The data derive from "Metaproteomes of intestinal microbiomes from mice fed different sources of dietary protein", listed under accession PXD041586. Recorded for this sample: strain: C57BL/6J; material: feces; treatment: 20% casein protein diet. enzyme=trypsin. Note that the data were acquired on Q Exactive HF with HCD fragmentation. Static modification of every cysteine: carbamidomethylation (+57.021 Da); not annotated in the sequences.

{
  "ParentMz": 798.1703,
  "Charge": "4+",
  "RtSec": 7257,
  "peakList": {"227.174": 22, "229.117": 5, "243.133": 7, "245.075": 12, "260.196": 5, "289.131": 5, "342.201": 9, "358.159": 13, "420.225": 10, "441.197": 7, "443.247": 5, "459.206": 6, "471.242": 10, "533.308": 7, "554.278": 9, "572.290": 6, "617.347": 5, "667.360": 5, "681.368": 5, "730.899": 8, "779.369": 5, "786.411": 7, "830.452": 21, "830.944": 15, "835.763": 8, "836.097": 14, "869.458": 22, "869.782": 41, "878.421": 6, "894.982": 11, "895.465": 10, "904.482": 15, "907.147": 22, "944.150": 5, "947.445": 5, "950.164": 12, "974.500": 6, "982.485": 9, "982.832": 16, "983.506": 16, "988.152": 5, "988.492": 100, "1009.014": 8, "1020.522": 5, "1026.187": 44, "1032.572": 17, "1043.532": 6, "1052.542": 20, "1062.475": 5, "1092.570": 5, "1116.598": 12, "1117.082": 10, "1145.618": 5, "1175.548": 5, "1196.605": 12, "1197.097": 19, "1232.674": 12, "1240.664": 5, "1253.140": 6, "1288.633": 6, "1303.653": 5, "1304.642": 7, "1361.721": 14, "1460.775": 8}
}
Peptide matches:
  ILDELTLCKSDLEAQVESLKEELLCLK [about even]
  ILDELTLCKSDLEAQVESLKEELICLK [about even]
Leucine and isoleucine cannot be told apart here.
Measured neutral mass: 3188.652 Da
Peak annotations for the leading candidate: 227.174 is b(2), 229.117 is internal LD, 243.133 is internal EL, 245.075 is internal DE, 260.196 is y(2), 289.131 is internal CK, 342.201 is b(3), 358.159 is internal LDE, 420.225 is y(3), 443.247 is a(4), 459.206 is internal DELT, 471.242 is b(4), 533.308 is y(4), 667.360 is b(6)-18, 681.368 is y(11)^2, 730.899 is y(12)^2, 786.411 is y(13)-17^2, 830.452 is y(14)^2, 835.763 is y(21)^3, 836.097 is y(21)^3 isotope, 869.458 is y(22)^3, 894.982 is y(15)^2, 904.482 is y(7), 907.147 is y(23)^3, 950.164 is y(24)^3, 988.492 is y(25)^3, 1009.014 is y(17)^2, 1026.187 is y(26)^3, 1032.572 is y(8), 1043.532 is y(18)-18^2, 1052.542 is y(18)^2, 1116.598 is y(19)^2, 1196.605 is y(20)^2, 1197.097 is y(20)^2 isotope, 1232.674 is y(10), 1253.140 is y(21)^2, 1288.633 is b(11), 1303.653 is y(22)^2, 1361.721 is y(11), 1460.775 is y(12)